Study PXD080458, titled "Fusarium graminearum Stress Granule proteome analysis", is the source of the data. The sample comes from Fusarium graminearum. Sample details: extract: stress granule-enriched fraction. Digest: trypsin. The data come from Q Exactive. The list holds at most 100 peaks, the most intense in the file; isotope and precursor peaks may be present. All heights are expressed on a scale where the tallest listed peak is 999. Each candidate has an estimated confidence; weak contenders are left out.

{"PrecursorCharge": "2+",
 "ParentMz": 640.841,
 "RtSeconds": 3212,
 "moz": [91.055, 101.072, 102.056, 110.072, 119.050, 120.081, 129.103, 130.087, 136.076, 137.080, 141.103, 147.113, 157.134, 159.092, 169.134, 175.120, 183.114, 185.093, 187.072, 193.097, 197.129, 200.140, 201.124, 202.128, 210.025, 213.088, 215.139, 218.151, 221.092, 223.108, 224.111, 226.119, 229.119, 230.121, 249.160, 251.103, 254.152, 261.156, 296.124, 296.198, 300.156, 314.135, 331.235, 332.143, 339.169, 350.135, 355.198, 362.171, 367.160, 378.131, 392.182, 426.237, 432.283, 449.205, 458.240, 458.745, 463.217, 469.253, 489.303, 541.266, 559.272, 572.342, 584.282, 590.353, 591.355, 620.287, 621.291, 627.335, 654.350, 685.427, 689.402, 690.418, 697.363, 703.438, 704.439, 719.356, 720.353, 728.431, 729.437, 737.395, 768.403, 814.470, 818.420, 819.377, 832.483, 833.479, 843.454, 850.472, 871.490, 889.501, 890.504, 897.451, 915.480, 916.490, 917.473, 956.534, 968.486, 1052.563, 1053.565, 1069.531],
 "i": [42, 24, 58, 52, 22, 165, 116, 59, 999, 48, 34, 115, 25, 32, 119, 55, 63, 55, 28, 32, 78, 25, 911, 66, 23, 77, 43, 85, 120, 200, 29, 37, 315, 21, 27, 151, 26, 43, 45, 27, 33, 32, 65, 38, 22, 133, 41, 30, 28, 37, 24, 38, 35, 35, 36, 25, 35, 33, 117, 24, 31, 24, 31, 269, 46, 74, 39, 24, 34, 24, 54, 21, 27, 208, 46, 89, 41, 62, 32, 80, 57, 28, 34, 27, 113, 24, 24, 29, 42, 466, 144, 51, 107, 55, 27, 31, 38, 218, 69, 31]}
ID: DLYGEITGTLAK
Certainty: near certain
Could also be: none in contention
Modifications: none | Intensity explained: 65% | Backbone bonds with an ion: 10 of 11 | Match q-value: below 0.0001 | Source protein: Protein farnesyltransferase/geranylgeranyltransferase type-1 subunit alpha (FUG_LOCUS355874, A0A4E9DYP1) | Residues: 322-333
Annotation: 102.06 -> imm E; 129.10 -> y_1-H2O+; 130.09 -> y_1-NH3+; 136.08 -> imm Y; 137.08 -> imm Y M+1; 147.11 -> y_1+; 187.07 -> int(GE); 193.10 -> int(YG-CO); 197.13 -> int(IT-H2O); 200.14 -> y_2-H2O+; 201.12 -> a_2+; 202.13 -> a_2+ M+1; 215.14 -> int(IT); 218.15 -> y_2+; 221.09 -> int(YG); 229.12 -> b_2+; 230.12 -> b_2+ M+1; 300.16 -> int(GEI); 331.24 -> y_3+; 350.14 -> int(YGE); 392.18 -> b_3+; 432.28 -> y_4+; 449.21 -> b_4+; 463.22 -> int(LYGE); 489.30 -> y_5+; 572.34 -> y_6-H2O+; 590.35 -> y_6+; 591.36 -> y_6+ M+1; 685.43 -> y_7-H2O+; 703.44 -> y_7+; 704.44 -> y_7+ M+1; 814.47 -> y_8-H2O+; 832.48 -> y_8+; 833.48 -> y_8+ M+1; 871.49 -> y_9-H2O+; 889.50 -> y_9+; 890.50 -> y_9+ M+1; 1052.56 -> y_10+; 1053.57 -> y_10+ M+1